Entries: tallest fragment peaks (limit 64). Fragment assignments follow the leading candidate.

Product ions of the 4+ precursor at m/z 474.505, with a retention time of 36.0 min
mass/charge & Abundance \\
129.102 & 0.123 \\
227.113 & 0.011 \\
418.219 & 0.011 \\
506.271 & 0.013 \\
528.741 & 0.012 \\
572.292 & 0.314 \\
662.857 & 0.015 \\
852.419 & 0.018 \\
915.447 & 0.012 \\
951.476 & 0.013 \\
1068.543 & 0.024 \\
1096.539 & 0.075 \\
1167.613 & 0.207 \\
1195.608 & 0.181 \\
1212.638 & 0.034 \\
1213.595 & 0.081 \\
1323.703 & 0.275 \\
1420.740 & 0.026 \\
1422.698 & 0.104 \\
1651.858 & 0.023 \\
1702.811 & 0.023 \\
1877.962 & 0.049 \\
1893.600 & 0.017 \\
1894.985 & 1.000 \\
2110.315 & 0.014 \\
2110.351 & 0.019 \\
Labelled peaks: b12 = 1195.608 | b13 = 1323.703 | b14 = 1420.740 | b17-NH3^2+ = 852.419 | a2 = 129.102
First choice: VGETKGKEPAPTQPAQTR [0.40]; else something else [0.60]

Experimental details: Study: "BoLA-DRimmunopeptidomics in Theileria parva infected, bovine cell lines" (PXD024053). Source species: Bos taurus. The analysis was done without digesting the sample with a protease.